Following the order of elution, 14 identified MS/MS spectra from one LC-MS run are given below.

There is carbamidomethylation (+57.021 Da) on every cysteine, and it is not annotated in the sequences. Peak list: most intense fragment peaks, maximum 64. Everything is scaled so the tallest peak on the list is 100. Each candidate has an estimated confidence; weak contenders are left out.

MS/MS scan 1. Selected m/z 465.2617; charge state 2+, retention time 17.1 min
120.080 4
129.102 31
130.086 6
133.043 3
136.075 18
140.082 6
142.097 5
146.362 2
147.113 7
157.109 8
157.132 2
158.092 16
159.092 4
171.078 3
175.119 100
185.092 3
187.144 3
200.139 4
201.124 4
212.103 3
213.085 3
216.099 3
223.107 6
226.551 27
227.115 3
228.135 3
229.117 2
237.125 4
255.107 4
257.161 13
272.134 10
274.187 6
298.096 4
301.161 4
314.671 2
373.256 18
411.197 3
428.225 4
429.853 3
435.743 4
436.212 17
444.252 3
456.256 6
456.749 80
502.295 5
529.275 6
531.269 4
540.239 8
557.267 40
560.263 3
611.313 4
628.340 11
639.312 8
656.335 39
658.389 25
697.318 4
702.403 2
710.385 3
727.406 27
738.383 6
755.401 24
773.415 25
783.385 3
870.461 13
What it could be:
- RDGVEVVR	99%
Backbone bonds with an ion: 6 of 7; Precursor neutral mass: 928.509 Da
Identified fragments:
ion	m/z
y(1)	175.119
prec-NH3^2	456.749
b(5)	557.267
b(6)	656.335
a(7)	727.406
y(6)	658.389
y(7)	773.415
b(7)	755.401
y(3)	373.256
y(1)-NH3	158.092
y(2)-NH3	257.161
a(6)	628.340
b(2)	272.134
b(5)-NH3	540.239
b(6)-NH3	639.312
y(1)-H2O	157.109
a(5)	529.275
b(7)-NH3	738.383
y(2)	274.187
prec-H2O^2	456.256
y(4)	502.295
b(2)-NH3	255.107
b(4)	428.225
internal VE-CO	201.124
a(3)	301.161
b(4)-NH3	411.197
internal VE	229.117

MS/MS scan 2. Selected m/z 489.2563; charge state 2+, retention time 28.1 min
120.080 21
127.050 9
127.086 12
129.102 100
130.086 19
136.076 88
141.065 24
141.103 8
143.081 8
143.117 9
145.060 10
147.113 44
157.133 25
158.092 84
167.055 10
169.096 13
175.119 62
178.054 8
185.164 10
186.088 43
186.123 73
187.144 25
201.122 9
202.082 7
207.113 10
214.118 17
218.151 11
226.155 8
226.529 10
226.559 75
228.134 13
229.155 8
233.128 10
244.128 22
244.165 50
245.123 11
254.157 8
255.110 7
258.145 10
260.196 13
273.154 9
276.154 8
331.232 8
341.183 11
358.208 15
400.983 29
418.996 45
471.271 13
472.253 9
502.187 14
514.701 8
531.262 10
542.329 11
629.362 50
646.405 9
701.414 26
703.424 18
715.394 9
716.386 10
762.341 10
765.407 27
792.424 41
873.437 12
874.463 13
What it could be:
- NAYSALNPK	99%
Backbone bonds with an ion: 6 of 8; Precursor neutral mass: 976.498 Da
Identified fragments:
ion	m/z
y(1)-H2O	129.102
imm. Y	136.076
a(2)	158.092
y(2)	244.165
y(6)	629.362
y(1)	147.113
b(2)	186.088
y(7)	792.424
y(1)-NH3	130.086
y(3)	358.208
y(5)	542.329
y(3)-NH3	341.183
y(2)-H2O	226.155

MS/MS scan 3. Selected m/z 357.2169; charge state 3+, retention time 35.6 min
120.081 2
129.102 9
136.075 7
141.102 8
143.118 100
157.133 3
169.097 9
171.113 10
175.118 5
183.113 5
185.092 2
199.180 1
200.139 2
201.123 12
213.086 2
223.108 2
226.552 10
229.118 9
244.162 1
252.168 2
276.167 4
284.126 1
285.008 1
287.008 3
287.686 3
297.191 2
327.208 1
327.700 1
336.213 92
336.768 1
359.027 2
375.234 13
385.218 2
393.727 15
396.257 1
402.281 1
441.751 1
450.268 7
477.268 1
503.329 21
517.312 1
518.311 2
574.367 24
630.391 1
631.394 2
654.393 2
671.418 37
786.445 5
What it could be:
- GIIDPAKVTR	99%
Backbone bonds with an ion: 8 of 9; Precursor neutral mass: 1068.629 Da
Identified fragments:
ion	m/z
a(2)	143.118
y(6)^2	336.213
y(6)	671.418
y(5)	574.367
y(4)	503.329
y(7)^2	393.727
y(3)	375.234
internal VT	201.123
b(2)	171.113
internal ID	229.118
internal PA	169.097
internal PA-CO	141.102
y(8)^2	450.268
y(7)	786.445
y(1)	175.118
internal VT-H2O	183.113
y(2)	276.167
y(5)^2	287.686
internal DP	213.086
internal PAK	297.191
internal DP-CO	185.092
y(4)^2	252.168
y(7)-NH3^2	385.218
y(6)-NH3	654.393
internal AK	200.139
y(6)-NH3^2	327.700
internal PAKV	396.257
y(6)-H2O^2	327.208
y(8)-NH3^2	441.751
internal DPA	284.126

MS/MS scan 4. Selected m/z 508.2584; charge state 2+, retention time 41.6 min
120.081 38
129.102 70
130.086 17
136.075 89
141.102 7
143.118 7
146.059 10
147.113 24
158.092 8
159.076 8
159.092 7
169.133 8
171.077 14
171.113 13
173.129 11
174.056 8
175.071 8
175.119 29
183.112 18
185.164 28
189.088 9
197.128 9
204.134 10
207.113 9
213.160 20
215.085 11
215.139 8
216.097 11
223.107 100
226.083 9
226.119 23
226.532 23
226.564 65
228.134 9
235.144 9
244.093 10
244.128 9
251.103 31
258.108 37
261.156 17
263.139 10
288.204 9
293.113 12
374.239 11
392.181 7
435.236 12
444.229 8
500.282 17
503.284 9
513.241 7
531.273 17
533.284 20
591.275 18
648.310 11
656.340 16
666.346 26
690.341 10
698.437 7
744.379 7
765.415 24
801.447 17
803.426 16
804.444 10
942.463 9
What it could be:
- SYVYELNK	99%
Backbone bonds with an ion: 6 of 7; Precursor neutral mass: 1014.502 Da
Identified fragments:
ion	m/z
a(2)	223.107
imm. Y	136.075
y(1)-H2O	129.102
b(2)	251.103
y(5)	666.346
y(1)	147.113
y(6)	765.415
y(1)-NH3	130.086
y(2)	261.156
y(3)	374.239
y(4)	503.284
y(2)-NH3	244.128
internal VYE	392.181
b(4)	513.241

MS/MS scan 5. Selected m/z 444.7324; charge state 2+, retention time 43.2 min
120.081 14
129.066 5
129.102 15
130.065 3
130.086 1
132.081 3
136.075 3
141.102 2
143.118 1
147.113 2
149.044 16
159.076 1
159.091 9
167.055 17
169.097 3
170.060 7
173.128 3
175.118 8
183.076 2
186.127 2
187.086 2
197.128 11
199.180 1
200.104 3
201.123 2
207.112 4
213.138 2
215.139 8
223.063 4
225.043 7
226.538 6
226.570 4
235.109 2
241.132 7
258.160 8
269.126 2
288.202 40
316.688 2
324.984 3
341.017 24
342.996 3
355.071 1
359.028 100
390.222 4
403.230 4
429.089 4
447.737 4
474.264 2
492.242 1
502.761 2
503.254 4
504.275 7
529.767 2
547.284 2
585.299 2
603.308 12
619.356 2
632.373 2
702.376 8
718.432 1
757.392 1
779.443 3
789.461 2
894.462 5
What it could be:
- WVEADIR	99%
Backbone bonds with an ion: 6 of 6; Precursor neutral mass: 887.450 Da
Identified fragments:
ion	m/z
y(2)	288.202
y(5)	603.308
imm. W	159.091
y(1)	175.118
a(2)	258.160
y(6)	702.376
y(3)	403.230
y(4)	474.264
y(5)-H2O	585.299

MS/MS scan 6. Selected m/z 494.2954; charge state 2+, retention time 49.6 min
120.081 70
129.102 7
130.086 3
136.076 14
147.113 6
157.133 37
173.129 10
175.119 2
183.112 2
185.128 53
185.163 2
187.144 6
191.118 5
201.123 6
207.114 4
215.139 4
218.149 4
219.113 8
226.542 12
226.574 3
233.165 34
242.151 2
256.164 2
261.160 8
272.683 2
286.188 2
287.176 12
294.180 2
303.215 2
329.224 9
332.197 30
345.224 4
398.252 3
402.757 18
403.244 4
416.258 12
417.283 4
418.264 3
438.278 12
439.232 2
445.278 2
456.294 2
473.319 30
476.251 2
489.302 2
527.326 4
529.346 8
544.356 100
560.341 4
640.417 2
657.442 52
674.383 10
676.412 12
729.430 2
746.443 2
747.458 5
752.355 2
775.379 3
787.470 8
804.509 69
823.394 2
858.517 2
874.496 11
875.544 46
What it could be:
- ISINAASLAK	90%
Backbone bonds with an ion: 8 of 9; Precursor neutral mass: 986.576 Da
Identified fragments:
ion	m/z
y(9)	874.496
a(2)	173.129
y(7)	674.383
y(8)	787.470
y(1)-H2O	129.102
y(1)	147.113
b(2)	201.123
y(2)	218.149
y(6)	560.341
y(4)	418.264
y(1)-NH3	130.086
y(5)	489.302
b(2)-H2O	183.112
Probable co-eluting peptide: IAFIAGLRK (2+), giving b(2) 185.128, y(2) 303.215, b(3) 332.197, b(4) 445.278, y(4) 473.319, y(5) 544.356, y(6) 657.442, y(7) 804.509, y(8) 875.544

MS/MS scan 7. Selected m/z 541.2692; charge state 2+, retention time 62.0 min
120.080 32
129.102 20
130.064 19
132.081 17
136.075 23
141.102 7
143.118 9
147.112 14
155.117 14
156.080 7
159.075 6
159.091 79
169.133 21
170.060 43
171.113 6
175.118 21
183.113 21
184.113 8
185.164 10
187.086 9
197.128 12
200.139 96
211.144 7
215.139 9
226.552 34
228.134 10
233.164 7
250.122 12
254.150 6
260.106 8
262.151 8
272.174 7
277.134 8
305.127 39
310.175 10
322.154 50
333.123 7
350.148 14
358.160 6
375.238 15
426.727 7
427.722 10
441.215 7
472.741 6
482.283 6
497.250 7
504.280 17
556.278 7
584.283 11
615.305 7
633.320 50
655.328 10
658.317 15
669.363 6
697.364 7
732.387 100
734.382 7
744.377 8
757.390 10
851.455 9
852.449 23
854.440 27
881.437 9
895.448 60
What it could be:
- WYVEELSR	99%
Backbone bonds with an ion: 7 of 7; Precursor neutral mass: 1080.524 Da
Identified fragments:
ion	m/z
y(6)	732.387
imm. W	159.091
y(7)	895.448
a(2)	322.154
y(5)	633.320
imm. Y	136.075
y(1)	175.118
y(4)	504.280
y(3)	375.238
b(2)	350.148
y(2)	262.151
y(5)-H2O	615.305
internal VEE	358.160

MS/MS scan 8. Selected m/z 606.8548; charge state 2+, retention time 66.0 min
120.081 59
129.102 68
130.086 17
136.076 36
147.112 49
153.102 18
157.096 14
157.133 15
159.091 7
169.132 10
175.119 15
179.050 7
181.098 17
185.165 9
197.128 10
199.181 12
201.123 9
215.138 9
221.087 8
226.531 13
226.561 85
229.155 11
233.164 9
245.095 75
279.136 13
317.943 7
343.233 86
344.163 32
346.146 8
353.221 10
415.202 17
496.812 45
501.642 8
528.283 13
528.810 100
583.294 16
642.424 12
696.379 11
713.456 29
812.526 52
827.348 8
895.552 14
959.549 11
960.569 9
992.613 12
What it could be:
- GVPM(+15.99)VALSVPVK	99%
Backbone bonds with an ion: 7 of 11; Precursor neutral mass: 1211.695 Da
Identified fragments:
ion	m/z
y(10)^2	528.810
y(3)	343.233
internal PM(+15.99)	245.095
a(2)	129.102
y(8)	812.526
y(1)	147.112
y(10)-CH4SO^2	496.812
internal VPM(+15.99)	344.163
y(7)	713.456
internal PM(+15.99)VA	415.202
y(1)-NH3	130.086
b(2)	157.096
internal PM(+15.99)VAL	528.283
y(10)-CH4SO	992.613
y(6)	642.424
y(9)	959.549
y(2)-NH3	229.155
internal VP-CO	169.132
internal VP	197.128
internal LS	201.123

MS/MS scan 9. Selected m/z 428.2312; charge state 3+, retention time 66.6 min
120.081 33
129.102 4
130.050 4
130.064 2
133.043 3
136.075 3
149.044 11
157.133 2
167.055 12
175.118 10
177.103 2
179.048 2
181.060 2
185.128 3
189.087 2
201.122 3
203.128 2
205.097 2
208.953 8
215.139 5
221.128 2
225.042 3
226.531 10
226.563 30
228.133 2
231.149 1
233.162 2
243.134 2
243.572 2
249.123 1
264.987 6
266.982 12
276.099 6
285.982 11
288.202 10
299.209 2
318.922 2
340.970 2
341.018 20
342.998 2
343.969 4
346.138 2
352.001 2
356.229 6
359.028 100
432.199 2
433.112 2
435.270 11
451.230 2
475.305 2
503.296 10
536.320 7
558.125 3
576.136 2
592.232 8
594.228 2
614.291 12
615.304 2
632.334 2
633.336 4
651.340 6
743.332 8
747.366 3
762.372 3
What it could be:
- KGLGFEDTFLR	99%
Backbone bonds with an ion: 8 of 10; Precursor neutral mass: 1281.672 Da
Identified fragments:
ion	m/z
imm. F	120.081
y(3)	435.270
y(2)	288.202
b(5)	503.296
y(1)	175.118
y(4)	536.320
y(5)	651.340
b(4)	356.229
y(5)-H2O	633.336
y(6)-H2O	762.372
b(7)	747.366
b(6)-NH3	615.304
b(6)	632.334
b(3)	299.209
internal GLG	228.133

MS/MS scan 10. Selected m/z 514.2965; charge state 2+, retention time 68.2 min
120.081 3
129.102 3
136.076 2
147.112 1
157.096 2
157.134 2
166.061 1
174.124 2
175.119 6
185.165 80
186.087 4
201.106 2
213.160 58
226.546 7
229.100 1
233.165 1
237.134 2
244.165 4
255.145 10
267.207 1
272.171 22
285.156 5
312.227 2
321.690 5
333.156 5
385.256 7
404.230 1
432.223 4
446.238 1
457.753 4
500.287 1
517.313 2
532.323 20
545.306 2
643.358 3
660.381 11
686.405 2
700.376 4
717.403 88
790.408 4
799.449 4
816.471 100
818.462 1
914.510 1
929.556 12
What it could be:
- IPMLSEIPK	90%
Backbone bonds with an ion: 4 of 8; Precursor neutral mass: 1026.578 Da
Identified fragments:
ion	m/z
y(2)	244.165
y(8)^2	457.753
y(1)-H2O	129.102
y(6)	686.405
y(1)	147.112

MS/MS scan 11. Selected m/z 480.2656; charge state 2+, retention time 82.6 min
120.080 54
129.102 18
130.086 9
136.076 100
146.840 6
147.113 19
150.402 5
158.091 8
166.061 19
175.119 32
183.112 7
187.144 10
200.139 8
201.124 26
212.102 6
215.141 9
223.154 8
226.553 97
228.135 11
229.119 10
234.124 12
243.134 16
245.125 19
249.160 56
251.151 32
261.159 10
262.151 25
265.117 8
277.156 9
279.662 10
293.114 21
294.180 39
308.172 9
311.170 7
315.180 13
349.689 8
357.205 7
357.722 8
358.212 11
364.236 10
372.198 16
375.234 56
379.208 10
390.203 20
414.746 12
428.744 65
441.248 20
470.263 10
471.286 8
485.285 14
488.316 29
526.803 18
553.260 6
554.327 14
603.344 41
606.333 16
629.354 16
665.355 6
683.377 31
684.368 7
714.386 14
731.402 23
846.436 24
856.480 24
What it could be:
- LYELFFK	99%
Backbone bonds with an ion: 6 of 6; Precursor neutral mass: 958.517 Da
Identified fragments:
ion	m/z
imm. Y	136.076
a(2)	249.160
imm. F	120.080
y(2)	294.180
y(5)	683.377
y(6)	846.436
internal ELF	390.203
y(3)	441.248
y(1)	147.113
y(1)-H2O	129.102
y(4)	554.327
b(2)	277.156
y(1)-NH3	130.086
internal YELF	553.260
y(5)-H2O	665.355

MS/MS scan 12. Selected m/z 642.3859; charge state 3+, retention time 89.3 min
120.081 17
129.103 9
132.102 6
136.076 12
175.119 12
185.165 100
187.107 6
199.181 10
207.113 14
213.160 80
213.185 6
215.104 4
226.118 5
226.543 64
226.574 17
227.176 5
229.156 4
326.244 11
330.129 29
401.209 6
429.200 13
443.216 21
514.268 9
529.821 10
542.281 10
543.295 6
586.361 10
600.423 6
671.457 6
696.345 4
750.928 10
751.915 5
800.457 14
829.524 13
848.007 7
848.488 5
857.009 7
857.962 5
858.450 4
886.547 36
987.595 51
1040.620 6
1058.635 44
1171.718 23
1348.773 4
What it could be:
- VLIVDDVLATGGTALALKR	99%
Backbone bonds with an ion: 11 of 18; Precursor neutral mass: 1924.136 Da
Identified fragments:
ion	m/z
a(2)	185.165
b(2)	213.160
y(10)	987.595
y(11)	1058.635
y(9)	886.547
internal VDD	330.129
y(12)	1171.718
internal IVDD	443.216
y(16)^2	800.457
y(8)	829.524
internal VDDV	429.200
y(1)	175.119
b(3)	326.244
internal LI-CO	199.181
y(15)^2	750.928
y(12)^2	586.361
y(11)^2	529.821
y(6)	671.457
internal VD-CO	187.107
y(5)	600.423
y(11)-H2O	1040.620
internal LI	227.176
y(17)-NH3^2	848.488
internal VD	215.104

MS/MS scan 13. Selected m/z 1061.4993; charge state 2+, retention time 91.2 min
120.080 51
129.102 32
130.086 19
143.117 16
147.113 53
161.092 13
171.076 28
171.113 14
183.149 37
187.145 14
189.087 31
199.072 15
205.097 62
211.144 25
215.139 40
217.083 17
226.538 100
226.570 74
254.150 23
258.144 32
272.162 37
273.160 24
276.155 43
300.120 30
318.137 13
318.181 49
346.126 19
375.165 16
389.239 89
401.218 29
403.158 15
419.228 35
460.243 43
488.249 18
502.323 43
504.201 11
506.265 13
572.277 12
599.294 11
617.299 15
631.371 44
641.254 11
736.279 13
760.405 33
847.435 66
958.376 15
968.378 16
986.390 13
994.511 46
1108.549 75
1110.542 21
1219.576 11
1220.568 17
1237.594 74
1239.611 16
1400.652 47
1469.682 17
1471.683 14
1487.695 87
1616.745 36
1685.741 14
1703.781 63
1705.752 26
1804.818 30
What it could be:
- FGITSESYENFSEEILEK	99%
Backbone bonds with an ion: 16 of 17; Precursor neutral mass: 2120.984 Da
Identified fragments:
ion	m/z
y(3)	389.239
y(12)	1487.695
y(9)	1108.549
y(10)	1237.594
y(7)	847.435
y(14)	1703.781
b(2)	205.097
y(1)	147.113
imm. F	120.080
b(3)	318.181
y(11)	1400.652
y(8)	994.511
y(5)	631.371
y(4)	502.323
y(2)	276.155
internal IT	215.139
internal GIT	272.162
y(13)	1616.745
b(4)	419.228
y(6)	760.405
y(2)-H2O	258.144
y(1)-H2O	129.102
internal TS	189.087
y(15)	1804.818
b(4)-H2O	401.218
internal TS-H2O	171.076
internal GIT-H2O	254.150
y(1)-NH3	130.086
internal SEE	346.126
b(5)-H2O	488.249
y(10)-NH3	1220.568
internal SE	217.083
y(12)-H2O	1469.682
internal GI-CO	143.117
b(6)-H2O	617.299
internal SE-H2O	199.072
internal GI	171.113
internal IT-CO	187.145
y(14)-H2O	1685.741
internal TS-CO	161.092
b(5)	506.265
y(10)-H2O	1219.576

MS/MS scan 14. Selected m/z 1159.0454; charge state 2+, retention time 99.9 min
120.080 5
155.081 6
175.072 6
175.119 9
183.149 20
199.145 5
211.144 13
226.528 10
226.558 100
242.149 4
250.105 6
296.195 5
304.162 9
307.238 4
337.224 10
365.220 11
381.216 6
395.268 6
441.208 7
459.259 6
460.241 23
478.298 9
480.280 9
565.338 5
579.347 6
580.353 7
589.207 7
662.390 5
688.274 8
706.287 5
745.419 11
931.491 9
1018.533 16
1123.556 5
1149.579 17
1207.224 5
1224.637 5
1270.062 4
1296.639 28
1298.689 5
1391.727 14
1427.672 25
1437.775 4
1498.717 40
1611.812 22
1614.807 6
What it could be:
- ETSSSDVIAMFMSWGGTLIER	99%
Backbone bonds with an ion: 10 of 20; Precursor neutral mass: 2316.076 Da
Identified fragments:
ion	m/z
y(13)	1498.717
y(11)	1296.639
y(12)	1427.672
y(14)	1611.812
y(10)	1149.579
y(9)	1018.533
y(7)	745.419
y(8)	931.491
y(1)	175.119
y(2)	304.162
b(7)-H2O	688.274
b(6)-H2O	589.207
b(7)	706.287
imm. F	120.080

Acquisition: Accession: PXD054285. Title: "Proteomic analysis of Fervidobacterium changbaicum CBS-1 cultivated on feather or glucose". The sample analysed here came from Fervidobacterium changbaicum. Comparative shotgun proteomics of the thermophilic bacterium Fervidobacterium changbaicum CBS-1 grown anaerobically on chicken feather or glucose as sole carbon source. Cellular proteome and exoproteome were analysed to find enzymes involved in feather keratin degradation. Recorded for this sample: strain: CBS-1; genome: CP026721. Peptides were produced with trypsin as the protease. The instrument was Orbitrap Exploris 480.